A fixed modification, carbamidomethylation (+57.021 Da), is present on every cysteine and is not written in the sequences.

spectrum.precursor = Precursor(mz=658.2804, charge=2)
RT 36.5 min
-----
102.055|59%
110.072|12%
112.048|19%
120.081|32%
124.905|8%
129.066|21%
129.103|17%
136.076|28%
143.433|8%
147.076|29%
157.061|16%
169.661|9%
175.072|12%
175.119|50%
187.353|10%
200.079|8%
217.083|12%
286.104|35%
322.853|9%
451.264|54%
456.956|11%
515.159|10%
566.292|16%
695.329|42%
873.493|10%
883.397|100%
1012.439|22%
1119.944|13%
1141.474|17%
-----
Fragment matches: 102.055 = E immonium | 136.076 = Y immonium | 147.076 = a2 | 157.061 = b2-H2O | 175.072 = b2 | 175.119 = y1 | 217.083 = internal-SE | 286.104 = b3-H2O | 451.264 = y3 | 566.292 = y4 | 695.329 = y5 | 883.397 = y7 | 1012.439 = y8 | 1141.474 = y9
ID: SSEEGMEDYIR (confidence 0.99)
Error: +4.9 ppm

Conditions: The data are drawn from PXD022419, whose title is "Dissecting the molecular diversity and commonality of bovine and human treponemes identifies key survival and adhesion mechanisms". Sample details: organism: Treponema pedis; material: cell pellet. Peptides were produced with trypsin as the protease. The spectra were recorded on Q Exactive.